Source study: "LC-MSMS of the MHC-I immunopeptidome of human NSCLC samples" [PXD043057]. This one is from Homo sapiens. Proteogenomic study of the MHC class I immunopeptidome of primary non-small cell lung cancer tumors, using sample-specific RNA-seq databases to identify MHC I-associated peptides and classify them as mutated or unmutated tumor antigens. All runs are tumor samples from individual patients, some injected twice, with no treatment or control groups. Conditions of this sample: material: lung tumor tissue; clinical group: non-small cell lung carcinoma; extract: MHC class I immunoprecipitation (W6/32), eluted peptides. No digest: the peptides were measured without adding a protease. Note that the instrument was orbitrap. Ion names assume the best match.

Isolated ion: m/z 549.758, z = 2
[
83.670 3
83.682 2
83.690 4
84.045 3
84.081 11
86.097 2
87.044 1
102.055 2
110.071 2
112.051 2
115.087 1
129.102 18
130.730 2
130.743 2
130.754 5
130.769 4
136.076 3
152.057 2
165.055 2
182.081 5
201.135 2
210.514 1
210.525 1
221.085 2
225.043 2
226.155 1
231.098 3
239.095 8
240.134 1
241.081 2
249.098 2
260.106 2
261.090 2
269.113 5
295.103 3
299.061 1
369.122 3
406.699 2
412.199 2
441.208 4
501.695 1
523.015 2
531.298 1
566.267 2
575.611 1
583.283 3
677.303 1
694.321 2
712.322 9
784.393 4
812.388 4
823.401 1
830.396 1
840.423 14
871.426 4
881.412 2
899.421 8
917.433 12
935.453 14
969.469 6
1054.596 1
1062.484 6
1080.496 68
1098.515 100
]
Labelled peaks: 840.42: y7 | 917.43: b8 | 84.08: K-NH3 immonium | 712.32: y6 | 899.42: b8-H2O | 969.47: y8 | 182.08: y1 | 269.11: y2 | 812.39: b7-H2O | 583.28: y5 | 136.08: Y immonium | 84.05: E-H2O immonium | 231.10: a2 | 241.08: b2-H2O | 694.32: y6-H2O | 412.20: y7-NH3 2+ | 102.06: a1 | 406.70: b7-H2O 2+ | 823.40: y7-NH3 | 830.40: b7
Peptide candidates:
#1 EEKERSASY (high, 99%)
Monoisotopic mass: 1097.4989 Da
Share of listed intensity explained: 25%
Cleavages seen: 6 of 8
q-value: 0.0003
Protein: Staphylococcal nuclease domain-containing protein 1 (SND1, Q7KZF4)
Residues: 674-682
Order not shown by the fragments: R5-A7